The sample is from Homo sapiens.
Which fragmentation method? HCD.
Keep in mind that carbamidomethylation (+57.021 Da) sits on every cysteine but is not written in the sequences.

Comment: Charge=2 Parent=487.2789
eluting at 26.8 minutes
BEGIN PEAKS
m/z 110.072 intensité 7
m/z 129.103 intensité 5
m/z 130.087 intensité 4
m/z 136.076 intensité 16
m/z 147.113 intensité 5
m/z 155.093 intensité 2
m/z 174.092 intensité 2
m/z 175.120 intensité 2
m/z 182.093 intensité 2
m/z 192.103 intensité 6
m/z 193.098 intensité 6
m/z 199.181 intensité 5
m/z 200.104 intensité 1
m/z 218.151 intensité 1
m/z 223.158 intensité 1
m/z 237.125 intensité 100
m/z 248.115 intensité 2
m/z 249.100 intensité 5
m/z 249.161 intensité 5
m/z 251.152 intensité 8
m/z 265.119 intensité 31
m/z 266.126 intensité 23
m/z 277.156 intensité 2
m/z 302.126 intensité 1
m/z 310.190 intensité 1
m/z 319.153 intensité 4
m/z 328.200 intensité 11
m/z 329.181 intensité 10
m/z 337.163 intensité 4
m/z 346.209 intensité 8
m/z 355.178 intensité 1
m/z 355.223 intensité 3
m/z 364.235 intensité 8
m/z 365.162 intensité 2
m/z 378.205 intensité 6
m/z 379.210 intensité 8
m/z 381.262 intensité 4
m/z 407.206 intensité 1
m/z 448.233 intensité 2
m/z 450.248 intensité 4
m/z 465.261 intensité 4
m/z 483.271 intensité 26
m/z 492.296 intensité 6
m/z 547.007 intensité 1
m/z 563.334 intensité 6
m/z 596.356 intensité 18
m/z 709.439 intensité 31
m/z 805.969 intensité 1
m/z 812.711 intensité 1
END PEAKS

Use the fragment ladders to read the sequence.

The precursor is at m/z 487.2789, its charge is 2+, and its neutral mass is 972.543 Da.

y series, C-terminal end first, starting from the mass of water plus a proton (19.018):
y1 147.113: +128.095 = K
y2 218.151: +71.038 = A
y3 346.209: +128.058 = Q
y4 483.271: +137.062 = H
y5 596.356: +113.085 = L/I
y6 709.439: +113.083 = L/I
From the final y ion to the full peptide (MH+): 264.11 = tentatively T + Y, order unknown

In the b series, reading runs from the N-terminus and begins at a proton (1.007):
b2 265.119: +264.112 = tentatively T + Y, order unknown
b3 378.205: +113.086 = L/I

So far the sequence reads [gap 264.112]LLHQAK, with masses in place of the unread parts. L stands for leucine or isoleucine, which have the same mass.

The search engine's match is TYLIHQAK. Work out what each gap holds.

- TY: calculated 264.111, observed 264.112
The peptide's calculated mass is 972.539 Da.

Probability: 99%
Ions assigned: a2 237.125, y6 709.439, b2 265.119, y4 483.271, int HQ 266.126, y5 596.356, immonium Y 136.076, y3-H2O 328.200, y3-NH3 329.181, int LIH 364.235, int IH 251.152, int IHQ 379.210, y3 346.209, immonium H 110.072, b3 378.205, int LIHQ 492.296, y1-H2O 129.103, y1 147.113, int YL-CO 249.161, y4-H2O 465.261, int HQA 337.163, int IHQA 450.248, y1-NH3 130.087, y6²⁺ 355.223, int YL 277.156, y2 218.151, int IH-CO 223.158, int QA 200.104